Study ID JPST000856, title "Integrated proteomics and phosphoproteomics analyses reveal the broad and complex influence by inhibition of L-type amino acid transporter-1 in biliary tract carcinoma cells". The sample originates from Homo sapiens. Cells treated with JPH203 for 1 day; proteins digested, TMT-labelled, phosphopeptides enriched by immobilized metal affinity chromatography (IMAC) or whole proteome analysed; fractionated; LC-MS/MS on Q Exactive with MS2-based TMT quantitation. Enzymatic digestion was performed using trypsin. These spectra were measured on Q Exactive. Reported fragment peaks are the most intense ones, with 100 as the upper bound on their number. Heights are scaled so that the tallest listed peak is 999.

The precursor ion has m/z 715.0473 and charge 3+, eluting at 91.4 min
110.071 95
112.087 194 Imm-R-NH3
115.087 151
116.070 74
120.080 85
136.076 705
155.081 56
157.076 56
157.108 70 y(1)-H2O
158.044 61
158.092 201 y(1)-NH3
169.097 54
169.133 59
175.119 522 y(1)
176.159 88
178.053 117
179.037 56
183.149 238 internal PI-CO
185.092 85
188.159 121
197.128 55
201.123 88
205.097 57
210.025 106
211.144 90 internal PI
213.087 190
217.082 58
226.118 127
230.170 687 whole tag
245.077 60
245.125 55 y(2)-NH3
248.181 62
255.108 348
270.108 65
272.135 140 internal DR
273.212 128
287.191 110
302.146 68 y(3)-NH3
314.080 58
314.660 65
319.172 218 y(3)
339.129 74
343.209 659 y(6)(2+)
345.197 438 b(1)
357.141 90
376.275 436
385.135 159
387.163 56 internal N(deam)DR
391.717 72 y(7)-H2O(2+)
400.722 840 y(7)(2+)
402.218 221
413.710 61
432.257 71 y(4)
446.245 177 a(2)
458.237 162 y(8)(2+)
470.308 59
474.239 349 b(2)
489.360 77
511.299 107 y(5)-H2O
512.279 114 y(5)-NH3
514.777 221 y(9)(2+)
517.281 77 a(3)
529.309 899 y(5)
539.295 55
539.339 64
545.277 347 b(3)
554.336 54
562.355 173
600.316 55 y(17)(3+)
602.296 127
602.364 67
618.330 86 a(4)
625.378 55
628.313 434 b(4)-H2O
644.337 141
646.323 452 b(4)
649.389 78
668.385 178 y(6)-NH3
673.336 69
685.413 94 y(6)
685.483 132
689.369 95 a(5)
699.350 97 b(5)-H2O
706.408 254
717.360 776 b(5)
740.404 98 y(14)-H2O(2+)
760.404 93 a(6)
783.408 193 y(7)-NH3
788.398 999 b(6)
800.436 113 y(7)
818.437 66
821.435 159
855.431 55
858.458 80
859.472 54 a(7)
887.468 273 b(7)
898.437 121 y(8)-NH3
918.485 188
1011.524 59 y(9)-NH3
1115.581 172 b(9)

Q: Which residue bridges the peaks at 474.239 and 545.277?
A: Observed difference: 71.038. Matching residue: alanine (A). Residue mass: 71.037.

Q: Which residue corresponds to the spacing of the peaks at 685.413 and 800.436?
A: Gap of 115.023 observed, consistent with residue mass 115.027 for aspartate (D).

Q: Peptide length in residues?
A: 18 residues.

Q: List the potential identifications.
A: (tmt)-DEATAAVIDLN(deam)DRPIGSR - 99%